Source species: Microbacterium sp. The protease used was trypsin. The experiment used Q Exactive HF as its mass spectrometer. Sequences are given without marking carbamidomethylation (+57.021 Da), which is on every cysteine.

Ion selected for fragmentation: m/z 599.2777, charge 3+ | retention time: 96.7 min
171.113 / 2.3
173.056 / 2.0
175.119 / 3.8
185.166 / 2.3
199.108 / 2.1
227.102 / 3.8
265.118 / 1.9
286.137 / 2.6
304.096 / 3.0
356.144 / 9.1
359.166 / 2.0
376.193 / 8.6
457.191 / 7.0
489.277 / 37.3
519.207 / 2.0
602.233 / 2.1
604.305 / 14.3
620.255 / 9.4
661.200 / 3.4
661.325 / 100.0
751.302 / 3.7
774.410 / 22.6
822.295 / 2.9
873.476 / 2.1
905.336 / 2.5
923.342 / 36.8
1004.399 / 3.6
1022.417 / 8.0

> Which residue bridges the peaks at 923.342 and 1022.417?
The step is 99.075; valine (V) has residue mass 99.068 and matches it.

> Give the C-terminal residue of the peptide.
Arginine (R)

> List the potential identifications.
TPEEYMGDVIGDLNSR
Conf.: 99%
Other possibilities: -

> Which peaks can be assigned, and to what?
661.325: y6
489.277: y4
923.342: b8
774.410: y7
604.305: y5
620.255: b5
356.144: internal-PEE
376.193: y3
1022.417: b9
457.191: b4
227.102: internal-PE
175.119: y1
751.302: b6
1004.399: b9-H2O
304.096: internal-MGD
286.137: internal-IGD
905.336: b8-H2O
171.113: a2
873.476: y8
199.108: b2
359.166: y3-NH3
173.056: internal-GD
519.207: internal-PEEY

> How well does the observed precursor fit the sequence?
Calculated m/z 599.2771 implies an error of +1.0 ppm.

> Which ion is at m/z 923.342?
Assignment for m/z 923.342: b8, i.e. the first 8 residues (TPEEYMGD), charge 1+.

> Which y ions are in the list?
y1, y3, y4, y5, y6, y7 and y8.